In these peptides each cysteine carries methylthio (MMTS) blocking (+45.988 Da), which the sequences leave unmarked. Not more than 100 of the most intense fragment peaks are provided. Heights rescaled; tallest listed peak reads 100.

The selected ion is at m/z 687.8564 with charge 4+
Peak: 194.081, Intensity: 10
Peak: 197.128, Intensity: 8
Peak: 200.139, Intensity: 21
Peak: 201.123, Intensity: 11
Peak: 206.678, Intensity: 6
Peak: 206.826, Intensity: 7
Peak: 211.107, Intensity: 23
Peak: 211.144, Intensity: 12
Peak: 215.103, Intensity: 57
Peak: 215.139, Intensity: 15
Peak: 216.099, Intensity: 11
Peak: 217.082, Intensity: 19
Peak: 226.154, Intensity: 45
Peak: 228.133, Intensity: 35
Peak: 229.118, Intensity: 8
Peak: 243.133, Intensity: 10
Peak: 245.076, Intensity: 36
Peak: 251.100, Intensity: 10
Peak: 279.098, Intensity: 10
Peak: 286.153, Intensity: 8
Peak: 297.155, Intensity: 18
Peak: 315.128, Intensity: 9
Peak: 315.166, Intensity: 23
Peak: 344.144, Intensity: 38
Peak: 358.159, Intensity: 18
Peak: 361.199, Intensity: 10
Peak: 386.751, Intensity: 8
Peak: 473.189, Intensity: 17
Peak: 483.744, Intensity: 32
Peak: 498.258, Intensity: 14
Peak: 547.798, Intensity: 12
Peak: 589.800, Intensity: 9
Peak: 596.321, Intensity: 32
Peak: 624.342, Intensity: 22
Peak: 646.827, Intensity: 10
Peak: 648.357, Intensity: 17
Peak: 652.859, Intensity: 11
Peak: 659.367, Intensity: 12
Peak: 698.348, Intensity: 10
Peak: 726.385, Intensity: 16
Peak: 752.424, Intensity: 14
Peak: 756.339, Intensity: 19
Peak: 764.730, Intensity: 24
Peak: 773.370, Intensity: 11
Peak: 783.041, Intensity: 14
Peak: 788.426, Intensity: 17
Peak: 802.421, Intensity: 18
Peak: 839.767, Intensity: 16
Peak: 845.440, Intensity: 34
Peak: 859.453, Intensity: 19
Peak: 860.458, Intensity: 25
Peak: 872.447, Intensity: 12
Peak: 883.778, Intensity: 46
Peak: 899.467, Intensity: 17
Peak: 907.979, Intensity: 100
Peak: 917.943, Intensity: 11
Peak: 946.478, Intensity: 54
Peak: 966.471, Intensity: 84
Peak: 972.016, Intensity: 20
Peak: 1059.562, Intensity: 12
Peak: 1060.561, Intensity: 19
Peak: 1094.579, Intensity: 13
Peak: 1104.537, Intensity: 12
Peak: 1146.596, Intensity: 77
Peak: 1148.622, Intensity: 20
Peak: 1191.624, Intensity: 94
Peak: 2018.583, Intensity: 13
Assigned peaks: 361.20: y2 +WR, 498.26: y3 +H, 756.34: y5 +EE, 966.47: y7 +PI, 483.74: y7²⁺, 1094.58: y8 +K, 547.80: y8²⁺, 1191.62: y9 +P, 596.32: y9²⁺, 859.45: y14²⁺, 907.98: y15²⁺ +P, 972.02: y16²⁺ +K, 648.36: y16³⁺, 726.39: y18³⁺ +YA, 1146.60: y19²⁺ +D, 764.73: y19³⁺, 802.42: y20³⁺ +L, 845.44: y21³⁺ +E, 883.78: y22³⁺ +D, 215.10: b2 +VD, 344.14: b3 +E, 899.47: y15-NH3²⁺, 197.13: VP internal, 200.14: AK internal, 201.12: LD-CO internal, 211.14: PL internal, 215.14: EL-CO internal, 217.08: DE-CO internal, 226.15: KP internal, 229.12: LD internal, 243.13: EL internal, 245.08: DE internal, 251.10: DY-CO internal, 279.10: DY internal, 315.13: EGQ internal, 358.16: DEL internal, 473.19: DELD internal
Putative peptide: VDELDYAKPLEGQVPKPIEEHWR (0.99)
Mods: none | Precursor mass error: +1.7 ppm | From protein: Succinate dehydrogenase [ubiquinone] flavoprotein subunit, mitochondrial (LOC103524445, A0A3Q0IHL7) | Location: 598-620 | Precursor neutral mass: 2747.396 Da
Probable second peptide in the scan: VQSLSAELEELR [z=2] - 228.13: b2, 315.17: b3, 659.37: y5, 946.48: y8, 1059.56: y9

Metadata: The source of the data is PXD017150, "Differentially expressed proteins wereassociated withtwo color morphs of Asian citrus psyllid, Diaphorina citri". The material is from Diaphorina citri. Digestion of the proteins employed trypsin. The experiment used Q Exactive as its mass spectrometer.